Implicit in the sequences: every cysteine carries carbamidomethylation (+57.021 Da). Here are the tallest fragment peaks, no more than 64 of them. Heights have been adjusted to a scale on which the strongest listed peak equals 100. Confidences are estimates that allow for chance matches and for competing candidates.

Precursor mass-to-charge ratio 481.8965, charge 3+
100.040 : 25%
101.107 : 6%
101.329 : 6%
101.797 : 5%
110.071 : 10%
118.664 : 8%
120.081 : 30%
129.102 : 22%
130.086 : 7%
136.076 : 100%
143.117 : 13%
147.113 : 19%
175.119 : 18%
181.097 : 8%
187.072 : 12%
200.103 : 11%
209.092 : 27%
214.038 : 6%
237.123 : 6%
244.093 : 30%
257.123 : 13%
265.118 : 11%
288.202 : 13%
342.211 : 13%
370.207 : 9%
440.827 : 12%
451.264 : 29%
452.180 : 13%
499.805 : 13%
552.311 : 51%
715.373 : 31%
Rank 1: EPGEGSTAYTYIR
Match probability: 0.90
Molecular formula: C63H94N16O23 | Calculated monoisotopic mass: 1442.6678 Da | Share of listed intensity explained: 57% | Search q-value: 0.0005
Ions assigned: 136.076 -> Y immonium | 175.119 -> y1 | 187.072 -> GE internal | 209.092 -> b2-H2O | 237.123 -> YT-CO internal | 244.093 -> GEG internal | 265.118 -> YT internal | 288.202 -> y2 | 451.264 -> y3 | 552.311 -> y4 | 715.373 -> y5

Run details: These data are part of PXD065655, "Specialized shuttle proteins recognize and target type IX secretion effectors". Taxon: Flavobacterium johnsoniae. Conditions of this sample: strain: CJ1827 (streptomycin-resistant derivative of ATCC 17061); material: cell lysate; medium: Casitone Yeast Extract (CYE); extract: anti-GFP co-immunoprecipitation after DSSO cross-linking. The enzyme used for digestion was trypsin. The experiment used Q Exactive Plus as its mass spectrometer. Charge deconvolution was applied to those fragments whose charge was readable.